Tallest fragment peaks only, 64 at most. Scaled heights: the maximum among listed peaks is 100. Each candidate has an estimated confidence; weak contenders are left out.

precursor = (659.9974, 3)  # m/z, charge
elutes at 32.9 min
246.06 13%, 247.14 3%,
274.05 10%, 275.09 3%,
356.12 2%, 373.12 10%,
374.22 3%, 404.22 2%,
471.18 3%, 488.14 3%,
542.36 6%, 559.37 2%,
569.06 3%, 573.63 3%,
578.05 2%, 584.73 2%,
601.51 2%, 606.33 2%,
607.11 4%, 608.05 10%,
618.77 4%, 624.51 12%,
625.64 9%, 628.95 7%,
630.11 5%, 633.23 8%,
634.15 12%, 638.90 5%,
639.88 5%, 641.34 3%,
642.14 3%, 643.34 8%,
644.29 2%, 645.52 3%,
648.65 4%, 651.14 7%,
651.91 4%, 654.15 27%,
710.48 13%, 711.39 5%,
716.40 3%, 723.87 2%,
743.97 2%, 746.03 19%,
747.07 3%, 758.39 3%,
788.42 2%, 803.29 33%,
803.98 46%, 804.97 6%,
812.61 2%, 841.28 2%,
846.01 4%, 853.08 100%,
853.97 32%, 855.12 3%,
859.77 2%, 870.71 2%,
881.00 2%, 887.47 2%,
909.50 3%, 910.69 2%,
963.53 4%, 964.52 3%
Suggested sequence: C(cam)LVDAYGDVVKDPAAWAK
Reliability: 0.99
PTMs: carbamidomethylation on C1
Formula: C89H136N22O27S
Theoretical neutral mass: 1976.9666 Da
Intensity explained: 50%
Backbone bonds with an ion: 9 of 17
From protein: Acetyl-CoA decarbonylase/synthase complex subunit delta (acsD, A0AAC9QTQ6)
Species: Eubacterium limosum
Residues whose order the peaks leave open: G7-K11, P13-A15, W16-K18
Identified fragments: y16(2+) (853.08), y15(2+) (803.29), prec-H2O(3+) (654.15), y14(2+) (746.03), y13(2+) (710.48), a2 (246.06), b3 (373.12), b2 (274.05), y6 (643.34), y12(2+) (628.95), b4 (488.14), y17(2+) (909.50), y7 (758.39), b3 M+1 (374.22), y6 M+1 (644.29), y3 (404.22)

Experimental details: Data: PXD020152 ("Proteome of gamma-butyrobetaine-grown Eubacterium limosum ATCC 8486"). Sampled organism(s): Eubacterium limosum. Conditions of this sample: strain: ATCC 8486; genome: CP019962.1; material: cells; treatment: gamma-butyrobetaine as growth substrate; dose: 50 mM; medium: defined anaerobic low salt medium. Cleavage enzyme: trypsin. MS used: Orbitrap Fusion. MS2 resolution: low (0.5 m/z tolerance).